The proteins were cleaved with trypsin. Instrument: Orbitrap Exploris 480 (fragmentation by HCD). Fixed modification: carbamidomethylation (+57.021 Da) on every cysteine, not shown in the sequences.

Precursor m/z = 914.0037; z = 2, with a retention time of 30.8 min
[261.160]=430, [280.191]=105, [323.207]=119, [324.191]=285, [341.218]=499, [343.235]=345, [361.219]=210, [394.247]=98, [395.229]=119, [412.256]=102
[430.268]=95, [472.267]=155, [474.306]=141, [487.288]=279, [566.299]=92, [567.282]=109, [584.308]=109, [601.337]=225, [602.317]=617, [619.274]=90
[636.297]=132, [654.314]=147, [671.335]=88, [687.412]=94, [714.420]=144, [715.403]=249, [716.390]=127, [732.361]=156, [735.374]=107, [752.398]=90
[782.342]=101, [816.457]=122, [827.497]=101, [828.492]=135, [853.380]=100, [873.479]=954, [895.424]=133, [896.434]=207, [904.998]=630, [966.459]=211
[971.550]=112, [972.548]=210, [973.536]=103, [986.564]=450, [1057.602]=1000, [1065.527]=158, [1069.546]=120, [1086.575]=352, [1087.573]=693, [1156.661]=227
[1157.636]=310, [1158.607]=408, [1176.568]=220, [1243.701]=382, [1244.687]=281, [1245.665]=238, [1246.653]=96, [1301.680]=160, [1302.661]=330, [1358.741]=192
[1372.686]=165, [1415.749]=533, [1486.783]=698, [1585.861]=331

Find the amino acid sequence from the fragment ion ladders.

The precursor ion at m/z 914.0037 carries charge 2+, so its neutral mass is 1825.993 Da.

y ions in order from the C-terminus, measured from water plus a proton (19.018):
y? 361.219: +342.201 = a gap of unknown composition
y? 474.306: +113.087 = L/I
y? 687.412: +213.106 = a gap that could be G + R, or N + V
y? 816.457: +129.045 = E
y? 873.479: +57.022 = G
y? 986.564: +113.085 = L/I
y? 1057.602: +71.038 = A
y? 1156.661: +99.059 = V
y? 1243.701: +87.040 = S
y? 1358.741: +115.040 = D
y? 1415.749: +57.008 = G
y? 1486.783: +71.034 = A
y? 1585.861: +99.078 = V
Spacing between the final y ion and MH+: 241.14 = a gap that could be L/I + Q

b series read N-terminus first; origin at a proton (1.007):
b? 341.218: +340.211 = a gap of unknown composition
b? 412.256: +71.038 = A
b? 584.308: +172.052 = a gap that could be D + G
b? 671.335: +87.027 = S

Sequence with mass gaps: <gap 241.14>VAGDSVALGE<gap 213.106>L<gap 342.201>. Any L could be I.

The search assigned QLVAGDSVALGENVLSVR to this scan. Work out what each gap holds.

241.14 = QL (calculated 241.143)
213.106 = NV (calculated 213.111)
342.201 = SVR (calculated 342.202)
Its calculated mass is 1825.990 Da, and the precursor gives 1825.993.

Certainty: 0.99
Peaks accounted for: 323.207 b3-H2O, 324.191 b3-NH3, 341.218 b3, 361.219 y3, 394.247 b4-H2O, 395.229 b4-NH3, 412.256 b4, 474.306 y4, 566.299 b6-H2O, 567.282 b6-NH3, 584.308 b6, 654.314 b7-NH3, 671.335 b7, 687.412 y6, 735.374 y15-NH3(2+), 752.398 b8-H2O, 816.457 y7, 873.479 y8, 904.998 precursor-H2O(2+), 986.564 y9, 1057.602 y10, 1156.661 y11, 1243.701 y12, 1358.741 y13, 1415.749 y14, 1486.783 y15, 1585.861 y16